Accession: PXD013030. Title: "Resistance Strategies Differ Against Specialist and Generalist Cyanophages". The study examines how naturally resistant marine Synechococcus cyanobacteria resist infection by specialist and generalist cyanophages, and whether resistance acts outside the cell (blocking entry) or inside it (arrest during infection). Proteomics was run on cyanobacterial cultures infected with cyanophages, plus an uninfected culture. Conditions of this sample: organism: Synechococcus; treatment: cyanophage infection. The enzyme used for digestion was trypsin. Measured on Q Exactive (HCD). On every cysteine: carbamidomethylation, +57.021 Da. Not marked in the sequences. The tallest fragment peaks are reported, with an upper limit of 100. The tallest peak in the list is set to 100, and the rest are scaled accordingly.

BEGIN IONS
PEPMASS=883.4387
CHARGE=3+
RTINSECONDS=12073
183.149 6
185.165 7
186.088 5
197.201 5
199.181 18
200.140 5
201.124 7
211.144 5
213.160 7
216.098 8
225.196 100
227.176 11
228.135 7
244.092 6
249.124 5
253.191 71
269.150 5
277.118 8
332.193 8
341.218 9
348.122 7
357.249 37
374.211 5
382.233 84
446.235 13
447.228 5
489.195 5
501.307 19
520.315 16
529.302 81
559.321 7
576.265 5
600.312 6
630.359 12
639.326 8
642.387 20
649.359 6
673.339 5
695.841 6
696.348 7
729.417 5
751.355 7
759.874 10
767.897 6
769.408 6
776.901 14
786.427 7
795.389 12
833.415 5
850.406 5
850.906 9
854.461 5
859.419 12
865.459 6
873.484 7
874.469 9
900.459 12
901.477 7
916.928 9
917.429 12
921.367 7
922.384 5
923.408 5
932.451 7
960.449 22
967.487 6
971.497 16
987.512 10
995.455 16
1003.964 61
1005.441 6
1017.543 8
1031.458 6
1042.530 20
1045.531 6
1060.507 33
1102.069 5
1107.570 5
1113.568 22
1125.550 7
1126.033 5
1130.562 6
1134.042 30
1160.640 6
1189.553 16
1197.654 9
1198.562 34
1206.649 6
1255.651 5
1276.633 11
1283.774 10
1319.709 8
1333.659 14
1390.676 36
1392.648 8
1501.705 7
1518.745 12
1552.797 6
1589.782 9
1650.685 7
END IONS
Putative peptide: [Delta:H(2)C(2)]-LLEFLSSDQAQGGYAAANHEYPLK
Reliability: 85%
PTMs: an acetaldehyde adduct on the N-terminus; Calculated monoisotopic mass: 2647.2918 Da; Bonds covered: 19 of 23; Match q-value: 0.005; Observed mass: 2647.294 Da; Order taken from the database: L1-L2, N18-H19, P22-K24
Fragment annotation:
183.149 int(PL-28)
186.088 int(QG)
201.124 int(LS)
211.144 int(PL)
216.098 int(DQ-28)
225.196 a2
244.092 int(DQ)
249.124 int(EF-28)
253.191 b2
277.118 int(EF)
357.249 y3
382.233 b3
501.307 a4
520.315 y4
529.302 b4
642.387 b5
649.359 y5
695.841 y13(2+)
696.348 y13(2+) isotope
729.417 b6
751.355 y14-17(2+)
759.874 y14(2+)
795.389 y15(2+)
850.406 y16-18(2+)
850.906 y16-17(2+)
859.419 y16(2+)
900.459 y7
916.928 y17(2+)
917.429 y17(2+) isotope
960.449 y18(2+)
971.497 y8
995.455 y19-17(2+)
1003.964 y19(2+)
1042.530 y9
1060.507 y20(2+)
1113.568 y10
1130.562 b10
1134.042 y21(2+)
1189.553 y22-18(2+)
1198.562 y22(2+)
1276.633 y11
1333.659 y12
1390.676 y13
1501.705 y14-17
1518.745 y14
1589.782 y15